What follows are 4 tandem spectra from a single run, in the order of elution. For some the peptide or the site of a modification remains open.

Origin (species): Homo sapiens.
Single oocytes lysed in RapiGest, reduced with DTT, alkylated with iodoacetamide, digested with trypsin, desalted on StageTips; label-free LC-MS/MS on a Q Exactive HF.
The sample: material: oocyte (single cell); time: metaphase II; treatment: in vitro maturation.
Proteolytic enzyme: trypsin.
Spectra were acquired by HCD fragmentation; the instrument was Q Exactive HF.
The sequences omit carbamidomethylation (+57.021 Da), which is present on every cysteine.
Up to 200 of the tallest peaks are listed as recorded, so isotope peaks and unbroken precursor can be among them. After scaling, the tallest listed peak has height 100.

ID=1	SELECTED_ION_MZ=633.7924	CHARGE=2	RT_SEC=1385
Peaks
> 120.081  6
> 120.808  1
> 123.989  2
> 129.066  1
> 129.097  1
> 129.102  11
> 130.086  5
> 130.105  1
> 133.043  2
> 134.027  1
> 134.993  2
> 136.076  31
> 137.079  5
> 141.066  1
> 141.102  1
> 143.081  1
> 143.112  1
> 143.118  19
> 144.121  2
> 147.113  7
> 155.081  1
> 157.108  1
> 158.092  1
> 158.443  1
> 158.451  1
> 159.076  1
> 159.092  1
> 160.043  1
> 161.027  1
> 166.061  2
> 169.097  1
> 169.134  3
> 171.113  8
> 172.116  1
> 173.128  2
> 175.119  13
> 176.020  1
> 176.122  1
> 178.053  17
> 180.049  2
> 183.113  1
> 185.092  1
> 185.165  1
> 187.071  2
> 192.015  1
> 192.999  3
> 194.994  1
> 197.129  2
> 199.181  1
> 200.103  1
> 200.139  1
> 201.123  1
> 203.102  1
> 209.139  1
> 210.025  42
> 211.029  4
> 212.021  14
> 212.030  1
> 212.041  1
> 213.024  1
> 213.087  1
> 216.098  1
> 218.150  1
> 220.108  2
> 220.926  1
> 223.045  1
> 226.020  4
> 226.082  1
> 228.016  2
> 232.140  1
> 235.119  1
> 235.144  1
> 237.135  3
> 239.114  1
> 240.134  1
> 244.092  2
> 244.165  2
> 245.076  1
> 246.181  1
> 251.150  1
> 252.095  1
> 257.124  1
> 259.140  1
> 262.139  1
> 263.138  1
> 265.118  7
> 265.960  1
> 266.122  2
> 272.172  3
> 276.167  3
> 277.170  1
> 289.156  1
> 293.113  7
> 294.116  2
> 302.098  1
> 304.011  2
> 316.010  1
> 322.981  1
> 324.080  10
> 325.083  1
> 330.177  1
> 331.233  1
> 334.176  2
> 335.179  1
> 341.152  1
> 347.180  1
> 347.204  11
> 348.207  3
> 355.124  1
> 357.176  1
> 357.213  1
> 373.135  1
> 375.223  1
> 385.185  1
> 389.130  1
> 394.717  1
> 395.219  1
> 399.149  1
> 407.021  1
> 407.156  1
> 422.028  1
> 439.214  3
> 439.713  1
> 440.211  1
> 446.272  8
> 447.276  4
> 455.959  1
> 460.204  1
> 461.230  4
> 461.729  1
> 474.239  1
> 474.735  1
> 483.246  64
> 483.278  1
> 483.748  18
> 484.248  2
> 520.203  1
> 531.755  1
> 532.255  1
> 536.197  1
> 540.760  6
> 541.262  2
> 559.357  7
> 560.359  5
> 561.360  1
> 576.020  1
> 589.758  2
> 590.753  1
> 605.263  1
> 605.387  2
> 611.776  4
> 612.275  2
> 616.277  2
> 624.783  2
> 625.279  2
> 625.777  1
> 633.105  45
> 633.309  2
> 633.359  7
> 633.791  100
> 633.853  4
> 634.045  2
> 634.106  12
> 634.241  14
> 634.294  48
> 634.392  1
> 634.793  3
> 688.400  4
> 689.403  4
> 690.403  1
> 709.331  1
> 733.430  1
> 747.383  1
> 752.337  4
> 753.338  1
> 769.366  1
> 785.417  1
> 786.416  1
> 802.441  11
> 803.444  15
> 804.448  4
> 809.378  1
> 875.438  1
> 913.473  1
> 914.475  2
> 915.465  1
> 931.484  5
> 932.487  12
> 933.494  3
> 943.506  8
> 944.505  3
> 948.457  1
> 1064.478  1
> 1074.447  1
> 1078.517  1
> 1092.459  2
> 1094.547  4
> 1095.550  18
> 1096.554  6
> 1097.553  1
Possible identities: no confident match

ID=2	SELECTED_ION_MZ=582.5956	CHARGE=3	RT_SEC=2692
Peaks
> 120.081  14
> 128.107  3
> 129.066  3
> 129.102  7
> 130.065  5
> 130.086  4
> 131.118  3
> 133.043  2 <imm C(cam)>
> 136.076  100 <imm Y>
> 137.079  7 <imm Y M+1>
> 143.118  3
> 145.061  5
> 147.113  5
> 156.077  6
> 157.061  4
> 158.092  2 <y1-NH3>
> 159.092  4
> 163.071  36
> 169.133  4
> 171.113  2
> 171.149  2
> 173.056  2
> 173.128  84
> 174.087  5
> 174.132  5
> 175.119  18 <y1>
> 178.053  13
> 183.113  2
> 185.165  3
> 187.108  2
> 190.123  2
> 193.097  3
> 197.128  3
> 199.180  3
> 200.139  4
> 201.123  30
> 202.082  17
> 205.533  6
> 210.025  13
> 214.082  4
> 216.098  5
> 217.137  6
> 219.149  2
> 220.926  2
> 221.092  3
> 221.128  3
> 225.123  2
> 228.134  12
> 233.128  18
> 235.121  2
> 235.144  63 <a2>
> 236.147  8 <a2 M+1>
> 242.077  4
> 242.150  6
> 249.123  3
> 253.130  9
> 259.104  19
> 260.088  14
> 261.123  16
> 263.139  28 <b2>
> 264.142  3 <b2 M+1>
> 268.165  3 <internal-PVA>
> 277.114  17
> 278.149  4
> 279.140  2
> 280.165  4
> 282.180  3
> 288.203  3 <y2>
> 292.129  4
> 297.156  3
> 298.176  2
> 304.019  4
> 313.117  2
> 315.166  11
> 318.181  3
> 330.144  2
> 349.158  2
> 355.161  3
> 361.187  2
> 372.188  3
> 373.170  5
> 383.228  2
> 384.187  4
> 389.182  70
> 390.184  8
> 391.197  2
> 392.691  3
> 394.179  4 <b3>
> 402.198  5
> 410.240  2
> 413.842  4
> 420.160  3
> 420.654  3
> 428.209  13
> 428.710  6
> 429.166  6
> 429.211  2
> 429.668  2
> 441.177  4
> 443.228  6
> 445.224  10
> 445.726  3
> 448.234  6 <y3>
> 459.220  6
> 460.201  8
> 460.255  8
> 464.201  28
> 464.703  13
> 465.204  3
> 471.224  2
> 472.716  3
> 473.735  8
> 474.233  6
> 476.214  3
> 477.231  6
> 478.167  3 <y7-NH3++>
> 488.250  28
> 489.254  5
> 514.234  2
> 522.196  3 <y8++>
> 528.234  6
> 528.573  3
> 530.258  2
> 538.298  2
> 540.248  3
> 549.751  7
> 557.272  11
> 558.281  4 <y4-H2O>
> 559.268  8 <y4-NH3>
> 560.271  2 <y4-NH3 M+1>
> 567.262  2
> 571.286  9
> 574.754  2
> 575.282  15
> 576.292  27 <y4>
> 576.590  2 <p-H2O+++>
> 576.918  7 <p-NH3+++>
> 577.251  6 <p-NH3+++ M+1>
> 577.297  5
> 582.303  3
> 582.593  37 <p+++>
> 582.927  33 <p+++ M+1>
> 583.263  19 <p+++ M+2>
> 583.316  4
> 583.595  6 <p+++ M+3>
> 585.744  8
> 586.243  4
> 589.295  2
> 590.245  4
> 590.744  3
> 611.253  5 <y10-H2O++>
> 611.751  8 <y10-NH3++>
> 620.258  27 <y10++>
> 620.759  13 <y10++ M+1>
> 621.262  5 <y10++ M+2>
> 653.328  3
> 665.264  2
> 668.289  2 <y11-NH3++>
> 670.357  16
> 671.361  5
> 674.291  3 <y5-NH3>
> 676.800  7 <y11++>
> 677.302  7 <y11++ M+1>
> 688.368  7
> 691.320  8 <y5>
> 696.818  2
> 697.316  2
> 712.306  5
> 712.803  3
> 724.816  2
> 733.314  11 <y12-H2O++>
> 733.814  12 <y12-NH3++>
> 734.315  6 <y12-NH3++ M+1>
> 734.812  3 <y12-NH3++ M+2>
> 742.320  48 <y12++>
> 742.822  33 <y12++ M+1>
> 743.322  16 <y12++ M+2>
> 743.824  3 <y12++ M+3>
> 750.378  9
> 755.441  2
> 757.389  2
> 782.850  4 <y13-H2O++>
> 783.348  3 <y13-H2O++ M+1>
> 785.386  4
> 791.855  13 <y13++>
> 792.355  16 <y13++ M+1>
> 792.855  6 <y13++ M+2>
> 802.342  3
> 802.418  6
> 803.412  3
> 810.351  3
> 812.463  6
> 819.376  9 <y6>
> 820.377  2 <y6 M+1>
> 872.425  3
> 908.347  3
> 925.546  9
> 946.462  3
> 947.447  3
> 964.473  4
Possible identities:
1. YVMLPVADQDQCIR with a calcium ion in place of two protons (+37.947 Da) (unlocalised) | 0.90
Protein match: Haptoglobin (HP, P00738)

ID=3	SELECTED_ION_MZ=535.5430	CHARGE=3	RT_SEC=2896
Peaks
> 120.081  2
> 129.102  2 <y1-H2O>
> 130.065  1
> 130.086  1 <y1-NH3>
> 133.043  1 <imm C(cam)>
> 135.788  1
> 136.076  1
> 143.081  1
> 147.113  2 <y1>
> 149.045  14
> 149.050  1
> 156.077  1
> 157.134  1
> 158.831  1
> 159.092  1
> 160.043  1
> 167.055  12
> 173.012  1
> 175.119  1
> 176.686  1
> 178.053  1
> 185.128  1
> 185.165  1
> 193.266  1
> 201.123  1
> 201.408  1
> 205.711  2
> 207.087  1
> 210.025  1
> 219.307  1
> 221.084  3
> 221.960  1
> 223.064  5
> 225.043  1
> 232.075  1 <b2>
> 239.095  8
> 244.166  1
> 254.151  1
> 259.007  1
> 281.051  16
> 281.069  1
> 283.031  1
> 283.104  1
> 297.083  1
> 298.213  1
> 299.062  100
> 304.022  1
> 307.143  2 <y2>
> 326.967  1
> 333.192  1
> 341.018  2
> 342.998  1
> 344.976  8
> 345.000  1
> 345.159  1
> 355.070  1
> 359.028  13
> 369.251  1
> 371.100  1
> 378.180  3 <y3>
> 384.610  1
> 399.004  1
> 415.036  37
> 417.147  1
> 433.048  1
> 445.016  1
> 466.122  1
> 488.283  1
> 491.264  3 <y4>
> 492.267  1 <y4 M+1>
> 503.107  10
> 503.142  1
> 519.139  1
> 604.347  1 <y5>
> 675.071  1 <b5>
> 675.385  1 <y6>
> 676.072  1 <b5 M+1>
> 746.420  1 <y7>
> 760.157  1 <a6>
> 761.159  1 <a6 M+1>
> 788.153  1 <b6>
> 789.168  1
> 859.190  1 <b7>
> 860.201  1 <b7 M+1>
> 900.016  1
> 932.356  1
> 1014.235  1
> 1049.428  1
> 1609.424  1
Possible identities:
1. ACCDDIAAALIACK, carrying an iron(III) ion in place of three protons (+52.911 Da) at an undetermined site | 0.40
2. something else | 0.60

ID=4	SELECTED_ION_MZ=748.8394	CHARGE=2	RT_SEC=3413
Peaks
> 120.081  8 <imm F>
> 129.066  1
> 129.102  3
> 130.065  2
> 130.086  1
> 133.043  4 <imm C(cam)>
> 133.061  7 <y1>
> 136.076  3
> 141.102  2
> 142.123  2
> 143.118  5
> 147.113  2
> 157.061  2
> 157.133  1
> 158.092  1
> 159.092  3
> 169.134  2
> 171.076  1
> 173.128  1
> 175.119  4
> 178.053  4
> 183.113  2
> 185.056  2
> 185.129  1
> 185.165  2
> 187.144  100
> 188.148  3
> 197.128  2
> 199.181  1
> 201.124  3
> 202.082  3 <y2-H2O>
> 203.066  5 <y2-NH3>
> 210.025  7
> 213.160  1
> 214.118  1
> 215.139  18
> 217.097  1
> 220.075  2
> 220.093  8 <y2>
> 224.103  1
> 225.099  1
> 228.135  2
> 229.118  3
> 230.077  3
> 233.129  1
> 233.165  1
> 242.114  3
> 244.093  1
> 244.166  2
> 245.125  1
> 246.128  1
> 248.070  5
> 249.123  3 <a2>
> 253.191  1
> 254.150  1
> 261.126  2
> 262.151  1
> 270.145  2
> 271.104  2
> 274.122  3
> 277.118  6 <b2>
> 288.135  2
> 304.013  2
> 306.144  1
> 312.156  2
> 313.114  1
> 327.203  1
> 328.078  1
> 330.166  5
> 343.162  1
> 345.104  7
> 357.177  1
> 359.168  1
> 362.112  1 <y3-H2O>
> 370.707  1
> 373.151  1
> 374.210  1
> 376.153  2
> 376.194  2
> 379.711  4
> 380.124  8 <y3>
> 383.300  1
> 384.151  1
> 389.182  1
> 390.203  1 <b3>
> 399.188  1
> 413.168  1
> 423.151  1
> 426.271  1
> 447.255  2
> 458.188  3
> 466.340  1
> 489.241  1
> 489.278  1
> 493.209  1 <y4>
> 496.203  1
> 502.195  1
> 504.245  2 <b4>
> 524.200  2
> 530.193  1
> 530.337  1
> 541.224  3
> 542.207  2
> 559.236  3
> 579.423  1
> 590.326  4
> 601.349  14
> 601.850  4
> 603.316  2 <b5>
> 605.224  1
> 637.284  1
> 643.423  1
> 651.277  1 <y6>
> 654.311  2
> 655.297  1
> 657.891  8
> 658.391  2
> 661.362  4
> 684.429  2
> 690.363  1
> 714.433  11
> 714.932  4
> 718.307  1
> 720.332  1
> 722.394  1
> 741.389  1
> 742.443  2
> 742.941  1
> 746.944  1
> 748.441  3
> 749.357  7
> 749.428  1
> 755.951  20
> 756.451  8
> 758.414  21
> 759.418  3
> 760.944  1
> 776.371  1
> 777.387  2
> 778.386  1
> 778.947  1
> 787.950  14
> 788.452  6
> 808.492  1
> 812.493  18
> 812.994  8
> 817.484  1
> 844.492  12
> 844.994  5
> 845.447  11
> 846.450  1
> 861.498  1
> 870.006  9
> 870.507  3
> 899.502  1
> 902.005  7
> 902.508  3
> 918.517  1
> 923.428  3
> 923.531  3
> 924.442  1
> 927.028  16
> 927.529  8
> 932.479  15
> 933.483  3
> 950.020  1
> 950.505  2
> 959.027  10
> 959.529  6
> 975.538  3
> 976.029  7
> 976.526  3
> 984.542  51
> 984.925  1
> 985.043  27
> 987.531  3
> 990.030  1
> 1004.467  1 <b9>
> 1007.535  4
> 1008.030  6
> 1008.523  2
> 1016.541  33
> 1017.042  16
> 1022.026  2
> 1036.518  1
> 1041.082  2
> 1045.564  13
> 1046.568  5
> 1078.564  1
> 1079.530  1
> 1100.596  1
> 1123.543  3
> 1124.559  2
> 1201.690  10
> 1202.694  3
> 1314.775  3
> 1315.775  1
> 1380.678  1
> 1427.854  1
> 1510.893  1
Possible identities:
1. FELNVNESALCSN | 0.85
2. something else | 0.15
Backbone bonds with an ion: 9 of 12; Protein match: NACHT, LRR and PYD domains-containing protein 11 (NLRP11, P59045)